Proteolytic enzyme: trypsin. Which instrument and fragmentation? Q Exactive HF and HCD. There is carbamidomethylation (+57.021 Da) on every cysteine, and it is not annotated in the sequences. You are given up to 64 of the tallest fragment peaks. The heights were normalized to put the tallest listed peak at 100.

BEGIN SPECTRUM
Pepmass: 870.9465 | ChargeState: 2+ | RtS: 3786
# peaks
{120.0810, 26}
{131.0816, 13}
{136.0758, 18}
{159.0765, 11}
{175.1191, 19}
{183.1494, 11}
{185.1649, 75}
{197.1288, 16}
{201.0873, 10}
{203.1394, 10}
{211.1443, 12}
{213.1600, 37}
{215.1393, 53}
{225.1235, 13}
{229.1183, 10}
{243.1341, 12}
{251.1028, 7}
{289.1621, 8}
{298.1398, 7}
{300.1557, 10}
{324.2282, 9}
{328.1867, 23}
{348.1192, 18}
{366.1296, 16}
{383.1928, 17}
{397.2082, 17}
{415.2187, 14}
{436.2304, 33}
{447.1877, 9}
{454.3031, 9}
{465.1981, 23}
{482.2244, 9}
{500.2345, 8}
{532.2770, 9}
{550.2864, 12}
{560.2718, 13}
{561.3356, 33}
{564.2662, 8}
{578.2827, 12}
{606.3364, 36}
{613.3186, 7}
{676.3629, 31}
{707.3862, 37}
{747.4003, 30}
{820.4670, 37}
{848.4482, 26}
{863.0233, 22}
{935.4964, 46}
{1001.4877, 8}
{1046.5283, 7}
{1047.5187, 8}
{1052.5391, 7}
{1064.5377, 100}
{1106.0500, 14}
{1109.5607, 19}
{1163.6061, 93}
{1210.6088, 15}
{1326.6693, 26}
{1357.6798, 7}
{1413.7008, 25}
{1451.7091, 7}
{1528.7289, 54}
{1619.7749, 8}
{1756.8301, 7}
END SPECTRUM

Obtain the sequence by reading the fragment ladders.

The precursor m/z of 870.9465 at charge 2+ translates to a neutral mass of 1739.878 Da.

y ladder, starting at 19.018 for water plus a proton, read from the C-terminus:
y1 175.1191: +156.1013 = R
y2 289.1621: +114.0430 = N
y3 436.2304: +147.0683 = F
y5 606.3364: +170.1060 = a gap (could be A + V, or G + L/I, in either order)
y6 707.3862: +101.0498 = T
y7 820.4670: +113.0808 = L/I
y8 935.4964: +115.0294 = D
y9 1064.5377: +129.0413 = E
y10 1163.6061: +99.0684 = V
y11 1326.6693: +163.0632 = Y
y12 1413.7008: +87.0315 = S
y13 1528.7289: +115.0281 = D
From the final y ion to the whole peptide (MH+): 212.16 = a gap (could be L/I + V, in either order)

From a start of one proton (1.007), the b ions read from the N-terminal end:
b2 213.1600: +212.1527 = a gap (could be L/I + V, in either order)
b3 328.1867: +115.0267 = D
b4 415.2187: +87.0320 = S
b5 578.2827: +163.0640 = Y

Putting the steps together: [212.1527]DSYVEDLT[170.1060]FNR. This is not a full sequence. L stands for leucine or isoleucine, which have the same mass.

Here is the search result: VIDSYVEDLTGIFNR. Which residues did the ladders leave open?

212.1527 = VI (calculated 212.152)
170.1060 = GI (calculated 170.106)
Its calculated mass is 1739.873 Da, and the precursor gives 1739.878.

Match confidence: near certain, 99%
Assigned peaks: immonium F = 120.08; internal-TG-CO = 131.08; immonium Y = 136.08; internal-TG = 159.08; y1 = 175.12; a2 = 185.16; internal-LT-H2O = 197.13; b2 = 213.16; internal-LT = 215.14; internal-ID = 229.12; internal-SY = 251.10; y2 = 289.16; b3 = 328.19; internal-DSY-H2O = 348.12; internal-DSY = 366.13; b4-H2O = 397.21; b4 = 415.22; y3 = 436.23; internal-DSYV = 465.20; a5 = 550.29; b5-H2O = 560.27; b5 = 578.28; y5 = 606.34; y6 = 707.39; y7 = 820.47; y8 = 935.50; y9-H2O = 1046.53; y9-NH3 = 1047.52; y9 = 1064.54; y10 = 1163.61; y11 = 1326.67; y12 = 1413.70; y13 = 1528.73